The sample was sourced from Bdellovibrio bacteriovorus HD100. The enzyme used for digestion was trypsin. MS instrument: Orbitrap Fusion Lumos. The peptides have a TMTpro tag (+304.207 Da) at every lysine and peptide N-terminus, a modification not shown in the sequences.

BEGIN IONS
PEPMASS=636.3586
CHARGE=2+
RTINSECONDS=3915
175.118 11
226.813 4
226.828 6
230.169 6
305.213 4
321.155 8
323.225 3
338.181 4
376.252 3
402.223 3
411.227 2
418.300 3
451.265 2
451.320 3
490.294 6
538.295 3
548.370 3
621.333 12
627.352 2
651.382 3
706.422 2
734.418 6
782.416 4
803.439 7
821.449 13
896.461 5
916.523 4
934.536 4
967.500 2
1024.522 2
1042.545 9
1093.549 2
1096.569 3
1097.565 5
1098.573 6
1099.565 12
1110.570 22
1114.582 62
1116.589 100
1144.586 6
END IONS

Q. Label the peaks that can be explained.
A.
* 175.118 = y1
* 305.213 = intact tag
* 321.155 = y2-NH3
* 338.181 = y2
* 376.252 = b1
* 451.265 = y3
* 490.294 = b2
* 538.295 = y4
* 621.333 = b3
* 627.352 = prec-H2O++
* 651.382 = y5
* 706.422 = a4
* 734.418 = b4
* 782.416 = y6
* 803.439 = b5-H2O
* 821.449 = b5
* 896.461 = y7
* 916.523 = b6-H2O
* 934.536 = b6

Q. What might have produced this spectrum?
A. ANMLSIYR
Probability correct: 99%

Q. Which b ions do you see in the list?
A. b1, b2, b3, b4, b5 and b6.

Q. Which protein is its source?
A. Putative secreted protein (Bd0993, Q6MP71), residues 316 to 323.

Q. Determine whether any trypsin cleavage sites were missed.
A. The peptide contains none.